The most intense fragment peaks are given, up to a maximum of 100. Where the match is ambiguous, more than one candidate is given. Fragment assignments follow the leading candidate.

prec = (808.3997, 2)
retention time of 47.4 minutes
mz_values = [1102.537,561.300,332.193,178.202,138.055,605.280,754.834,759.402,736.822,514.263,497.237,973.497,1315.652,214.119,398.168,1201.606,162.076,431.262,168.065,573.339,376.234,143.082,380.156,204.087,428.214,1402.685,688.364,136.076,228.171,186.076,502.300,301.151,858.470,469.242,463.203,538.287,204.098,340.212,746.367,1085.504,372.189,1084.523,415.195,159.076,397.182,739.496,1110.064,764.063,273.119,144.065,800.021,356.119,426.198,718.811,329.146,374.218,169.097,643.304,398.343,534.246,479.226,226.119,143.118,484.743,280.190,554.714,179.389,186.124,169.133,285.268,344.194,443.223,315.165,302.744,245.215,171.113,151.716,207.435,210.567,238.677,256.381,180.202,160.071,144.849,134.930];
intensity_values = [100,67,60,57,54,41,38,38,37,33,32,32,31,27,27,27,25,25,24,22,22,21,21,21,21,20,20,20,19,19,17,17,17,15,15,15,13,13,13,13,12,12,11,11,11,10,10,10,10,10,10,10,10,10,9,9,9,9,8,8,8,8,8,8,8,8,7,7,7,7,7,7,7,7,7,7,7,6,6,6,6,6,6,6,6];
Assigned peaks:
- 204.10: y2
- 332.19: y3
- 431.26: y4
- 502.30: y5
- 573.34: y6
- 688.36: y7
- 759.40: y8
- 858.47: y9
- 973.50: y10
- 1102.54: y11
- 1201.61: y12
- 1315.65: y13
- 1402.69: y14
- 143.08: b2
- 214.12: b3
- 301.15: b4
- 415.20: b5
- 514.26: b6
- 643.30: b7
- 315.17: y3-NH3
- 1084.52: y11-H2O
- 1085.50: y11-NH3
- 397.18: b5-H2O
- 398.17: b5-NH3
- 497.24: b6-NH3
- 186.12: a3
- 143.12: int VA-CO
- 159.08: int AS
- 171.11: int VA
- 228.17: int VK
- 273.12: int ASN
- 329.15: int ADAA
- 372.19: int ASNV
Leading candidate: AAASNVEDVADAAVKNA
Estimated confidence: very high
Could also be: n/a
PTMs: none
Formula: C66H110N20O27
Error: -0.1 ppm
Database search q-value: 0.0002
From protein: Uncharacterized protein (LOC112272658, A0A2K1IX92)
Position in protein: 144-160
Taxon: Physcomitrium patens
Neutral mass: 1614.785 Da

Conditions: Derived from Physcomitrium patens. Experimental condition: material: gametophore; extract: endogenous peptides. The peptides were analyzed without enzymatic digestion. The fragmentation method was HCD, and the measurements were made on Q Exactive HF.